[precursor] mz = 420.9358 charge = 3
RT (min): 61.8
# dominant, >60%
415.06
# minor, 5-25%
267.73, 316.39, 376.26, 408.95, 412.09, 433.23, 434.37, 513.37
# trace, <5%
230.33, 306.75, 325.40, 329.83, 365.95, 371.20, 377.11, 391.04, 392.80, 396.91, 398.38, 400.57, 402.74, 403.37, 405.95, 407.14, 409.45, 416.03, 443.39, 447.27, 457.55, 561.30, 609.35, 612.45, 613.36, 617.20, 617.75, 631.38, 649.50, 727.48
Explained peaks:
376.26 → y1
316.39 → y4-H2O++
433.23 → y2
513.37 → b3
267.73 → y3++
612.45 → b4
443.39 → b7++
727.48 → b5
325.40 → y4++
377.11 → y1 isotope
631.38 → y4-H2O
613.36 → b4 isotope
Likeliest peptide: [TMT6plex]-GLIVDTGK[TMT6plex]
Match probability: 0.99
Modifications: a TMT 6/10/11-plex tag on the N-terminus and a TMT 6/10/11-plex tag on K8; Chemical formula: C51[13C]8H103N11[15N]2O16; Calculated monoisotopic mass: 1259.7855 Da; Precursor mass error: +0.1 ppm; Share of listed intensity explained: 27%; Source protein: polyribonucleotide nucleotidyltransferase (pnp, B1X3J9)

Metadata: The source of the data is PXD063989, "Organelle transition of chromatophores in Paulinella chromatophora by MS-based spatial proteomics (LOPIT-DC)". The sample is from Paulinella chromatophora. Spatial proteomics (LOPIT-DC) of the amoeba Paulinella chromatophora to map protein localisation, including the recently acquired photosynthetic chromatophore organelle. Four independent cultures were lysed and fractionated by differential ultracentrifugation into 10 fractions plus whole cell lysate, which were TMT-labelled and pooled per replicate. Experimental condition: material: cells; channels: 10 differential centrifugation fractions plus whole cell lysate. The sample was digested using trypsin. Instrument and fragmentation method: Orbitrap Fusion Lumos, CID. Fragments were measured at unit resolution, so match them within 0.5 m/z.